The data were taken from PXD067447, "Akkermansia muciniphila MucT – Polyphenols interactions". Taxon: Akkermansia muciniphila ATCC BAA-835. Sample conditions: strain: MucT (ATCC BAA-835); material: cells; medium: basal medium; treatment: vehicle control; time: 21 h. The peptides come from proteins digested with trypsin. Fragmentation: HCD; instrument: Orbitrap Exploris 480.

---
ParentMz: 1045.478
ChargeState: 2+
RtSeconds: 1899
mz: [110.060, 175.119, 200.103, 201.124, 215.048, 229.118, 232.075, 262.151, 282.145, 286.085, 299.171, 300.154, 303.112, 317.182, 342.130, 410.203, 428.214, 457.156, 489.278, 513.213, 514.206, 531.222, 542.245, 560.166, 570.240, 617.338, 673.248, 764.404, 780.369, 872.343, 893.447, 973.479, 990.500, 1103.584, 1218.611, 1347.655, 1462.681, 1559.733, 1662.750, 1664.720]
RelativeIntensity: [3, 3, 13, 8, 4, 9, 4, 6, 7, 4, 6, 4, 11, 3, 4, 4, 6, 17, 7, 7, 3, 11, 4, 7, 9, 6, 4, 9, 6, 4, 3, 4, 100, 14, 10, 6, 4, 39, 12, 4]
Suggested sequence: EVAQCPDEDIPEFQNISR
Estimated confidence: 99%
Other candidates: -
Formula: C88H136N24O33S; Explained intensity: 91%; Bonds covered: 15 of 17; Protein's organism: Akkermansia muciniphila; Precursor neutral mass: 2088.941 Da
Fragment matches: 175.119 -> y1 | 262.151 -> y2 | 489.278 -> y4 | 617.338 -> y5 | 764.404 -> y6 | 893.447 -> y7 | 990.500 -> y8 | 1103.584 -> y9 | 1218.611 -> y10 | 1347.655 -> y11 | 1462.681 -> y12 | 1559.733 -> y13 | 780.369 -> y13^2 | 1662.750 -> y14 | 229.118 -> b2 | 300.154 -> b3 | 428.214 -> b4 | 531.222 -> b5 | 872.343 -> b8 | 973.479 -> y8-17 | 282.145 -> b3-18 | 410.203 -> b4-18 | 513.213 -> b5-18 | 201.124 -> a2 | 200.103 -> int(AQ) | 232.075 -> int(QC) | 299.171 -> int(VAQ) | 303.112 -> int(AQC) | 342.130 -> int(PDE) | 457.156 -> int(PDED) | 570.240 -> int(PDEDI)